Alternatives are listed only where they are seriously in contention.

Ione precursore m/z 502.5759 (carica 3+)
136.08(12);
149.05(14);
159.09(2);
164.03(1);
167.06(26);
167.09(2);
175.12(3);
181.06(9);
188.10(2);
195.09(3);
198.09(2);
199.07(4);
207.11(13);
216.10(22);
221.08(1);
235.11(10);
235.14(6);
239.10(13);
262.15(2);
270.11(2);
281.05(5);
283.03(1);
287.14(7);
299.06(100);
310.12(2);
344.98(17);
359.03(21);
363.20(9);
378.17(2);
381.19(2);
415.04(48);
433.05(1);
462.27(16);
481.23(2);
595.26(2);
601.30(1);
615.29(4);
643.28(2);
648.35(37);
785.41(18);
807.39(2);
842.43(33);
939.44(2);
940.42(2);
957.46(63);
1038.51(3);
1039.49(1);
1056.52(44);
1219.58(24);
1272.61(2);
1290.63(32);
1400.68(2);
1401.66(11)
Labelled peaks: 136.08: imm. Y; 159.09: imm. W; 167.09: internal GH-CO; 175.12: y1; 188.10: a2; 195.09: internal GH; 198.09: b2-H2O; 199.07: b2-NH3; 207.11: internal AY-CO; 216.10: b2; 235.11: internal AY; 262.15: y2; 270.11: b3-NH3; 287.14: b3; 310.12: internal DGH; 363.20: y3; 378.17: internal YVD; 462.27: y4; 648.35: y5; 785.41: y6; 842.43: y7; 939.44: y8-H2O; 957.46: y8; 1038.51: y9-H2O; 1039.49: y9-NH3; 1056.52: y9; 1219.58: y10; 1272.61: y11-H2O; 1290.63: y11; 1400.68: y12-H2O; 1401.66: y12-NH3
Putative peptide: SQAYVDGHWVTSR, near certain, 99%
PTMs: none
Formula: C66H96N20O21
Precursor error: -0.0 ppm
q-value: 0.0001
Protein match: Succinate-semialdehyde dehydrogenase, mitochondrial (LOC113497954, A0A7E5VZ48)
Residues: 27-39
Precursor neutral mass: 1504.706 Da

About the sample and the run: Species listed for the study: Spodoptera frugiperda and Trichoplusia ni. Digestion enzyme: trypsin. These are deconvoluted peaks, so an ion of higher charge, the precursor included, can appear at its 1+ m/z.